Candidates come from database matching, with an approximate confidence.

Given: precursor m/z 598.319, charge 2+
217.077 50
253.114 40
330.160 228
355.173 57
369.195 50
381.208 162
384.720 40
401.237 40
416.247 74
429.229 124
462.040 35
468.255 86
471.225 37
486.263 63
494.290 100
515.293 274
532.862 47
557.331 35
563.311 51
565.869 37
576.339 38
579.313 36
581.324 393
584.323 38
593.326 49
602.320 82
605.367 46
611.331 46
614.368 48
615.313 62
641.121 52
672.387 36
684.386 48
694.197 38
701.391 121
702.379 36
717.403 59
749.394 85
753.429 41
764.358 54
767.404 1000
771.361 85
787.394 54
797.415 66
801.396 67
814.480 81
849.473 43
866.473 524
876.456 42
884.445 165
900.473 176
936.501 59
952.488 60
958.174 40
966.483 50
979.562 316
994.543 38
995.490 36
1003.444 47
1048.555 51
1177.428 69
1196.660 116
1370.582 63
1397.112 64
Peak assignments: 217.077 -> b2; 253.114 -> y2; 330.160 -> b3; 381.208 -> y3; 401.237 -> a4; 416.247 -> internal SIKS; 429.229 -> b4; 486.263 -> internal IVWS; 494.290 -> y4; 515.293 -> internal WSIK; 563.311 -> y5-H2O; 581.324 -> y5; 615.313 -> b5; 749.394 -> y6-H2O; 767.404 -> y6; 797.415 -> b7-H2O; 866.473 -> y7; 979.562 -> y8
Proposed peptide: SEIVWSIKSF
Probability: 0.99
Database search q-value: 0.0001
Source protein: AP-1 complex subunit mu-1 (AP1M1, Q9BXS5)
Residues: 339-348
Observed mass: 1194.623 Da
Residues the ladder does not order: S1-E2, S9-F10

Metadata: Organism of origin: Homo sapiens. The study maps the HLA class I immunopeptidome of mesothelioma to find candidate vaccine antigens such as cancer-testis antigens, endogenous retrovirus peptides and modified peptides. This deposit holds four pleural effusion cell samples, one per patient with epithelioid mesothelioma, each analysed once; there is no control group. Sample conditions: material: pleural effusion cells; clinical group: epithelioid malignant pleural mesothelioma; extract: HLA class I peptides (W6/32 immunoprecipitation). Peptides analyzed as is, no protease digest. Instrument for these spectra: Bruker Daltonics timsTOF series.